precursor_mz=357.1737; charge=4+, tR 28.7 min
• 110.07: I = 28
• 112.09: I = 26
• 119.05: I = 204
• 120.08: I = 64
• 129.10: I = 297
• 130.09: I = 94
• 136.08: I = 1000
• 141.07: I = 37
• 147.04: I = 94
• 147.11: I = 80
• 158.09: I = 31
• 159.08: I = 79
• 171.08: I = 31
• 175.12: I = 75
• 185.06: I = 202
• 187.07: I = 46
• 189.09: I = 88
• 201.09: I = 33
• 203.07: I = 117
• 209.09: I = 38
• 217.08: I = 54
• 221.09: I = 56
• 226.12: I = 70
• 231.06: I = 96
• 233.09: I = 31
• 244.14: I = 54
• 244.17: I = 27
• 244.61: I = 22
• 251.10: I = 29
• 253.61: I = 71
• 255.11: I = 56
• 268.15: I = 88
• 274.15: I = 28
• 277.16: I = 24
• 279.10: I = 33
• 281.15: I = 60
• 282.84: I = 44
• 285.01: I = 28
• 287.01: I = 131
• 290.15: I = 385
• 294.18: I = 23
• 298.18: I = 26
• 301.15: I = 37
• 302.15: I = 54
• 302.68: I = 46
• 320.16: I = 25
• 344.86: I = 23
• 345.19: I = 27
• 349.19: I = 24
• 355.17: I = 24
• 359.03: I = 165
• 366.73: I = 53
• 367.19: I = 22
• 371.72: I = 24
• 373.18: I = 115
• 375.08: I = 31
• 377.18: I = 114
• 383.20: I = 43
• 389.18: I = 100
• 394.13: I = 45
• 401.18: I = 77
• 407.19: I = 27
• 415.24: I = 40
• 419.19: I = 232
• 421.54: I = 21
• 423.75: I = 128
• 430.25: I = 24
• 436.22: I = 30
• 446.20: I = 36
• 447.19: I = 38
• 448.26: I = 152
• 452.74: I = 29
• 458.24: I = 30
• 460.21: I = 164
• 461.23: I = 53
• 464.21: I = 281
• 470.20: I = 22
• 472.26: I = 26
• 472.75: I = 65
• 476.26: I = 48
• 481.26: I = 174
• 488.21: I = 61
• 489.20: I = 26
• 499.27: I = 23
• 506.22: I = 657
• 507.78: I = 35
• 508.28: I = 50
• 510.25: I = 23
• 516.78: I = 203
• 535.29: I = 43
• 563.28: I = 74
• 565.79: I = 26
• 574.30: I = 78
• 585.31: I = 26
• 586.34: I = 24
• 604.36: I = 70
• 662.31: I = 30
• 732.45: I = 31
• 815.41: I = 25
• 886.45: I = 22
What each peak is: y1 at 147.11, y2 at 294.18, y4 at 448.26, y5 at 604.36, y5++ at 302.68, y6 at 732.45, y6++ at 366.73, y7++ at 423.75, y7+++ at 282.84, y8++ at 481.26, y9++ at 516.78, y9+++ at 344.86, y10++ at 574.30, y10+++ at 383.20, y11+++ at 421.54, b2 at 279.10, b3 at 394.13, y1-H2O at 129.10, y1-NH3 at 130.09, y7-NH3++ at 415.24, y8-H2O++ at 472.26, y8-NH3++ at 472.75, y9-H2O++ at 507.78, y10-NH3++ at 565.79, a2 at 251.10, PGF internal at 302.15, immonium R-NH3 at 112.09, immonium F at 120.08, immonium Y at 136.08, y9+++ isotope at 345.19
Candidates:
#1 YDDADNKRPGFK: 99%
PTMs: none
Formula: C62H92N18O21
Calculated monoisotopic mass: 1424.6684 Da
Precursor error: -1.9 ppm
Explained intensity: 37%
Backbone bonds with an ion: 10 of 11
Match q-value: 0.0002
Protein match: Proline--tRNA ligase (proS, D8DWB5)
Position in protein: 340-351
Organism: Segatella baroniae
Neutral mass: 1424.666 Da
Residues the ladder does not order: P9-G10

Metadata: The sample is from Segatella baroniae B14. Sample details: strain: B14; material: cells; medium: M2-B. The sample was digested using trypsin. Data were collected with HCD fragmentation on Q Exactive HF.